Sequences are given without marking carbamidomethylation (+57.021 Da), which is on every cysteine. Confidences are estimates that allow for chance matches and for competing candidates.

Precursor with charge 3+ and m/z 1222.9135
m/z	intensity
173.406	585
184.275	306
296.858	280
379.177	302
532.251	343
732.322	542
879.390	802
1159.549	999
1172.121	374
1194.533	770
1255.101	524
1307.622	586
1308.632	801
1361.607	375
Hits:
#1 LLLSDSTNADEPGSSNSESSVGLVLSEVFAENQDR [low, 60%]
Observed mass: 3665.719 Da
Labelled peaks: 1159.549 b11 | 879.390 y7 | 1308.632 y11 M+1 | 1194.533 y10 | 1307.622 y11 | 732.322 y6 | 532.251 y4

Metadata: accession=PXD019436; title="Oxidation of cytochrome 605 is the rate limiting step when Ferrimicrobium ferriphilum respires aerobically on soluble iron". Organism(s): Ferrimicrobium acidiphilum DSM 19497. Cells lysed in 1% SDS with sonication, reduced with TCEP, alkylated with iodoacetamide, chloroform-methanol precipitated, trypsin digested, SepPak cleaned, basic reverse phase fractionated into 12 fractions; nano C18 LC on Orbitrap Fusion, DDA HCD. Cleaved with trypsin. Recorded with HCD fragmentation (instrument: Orbitrap Fusion).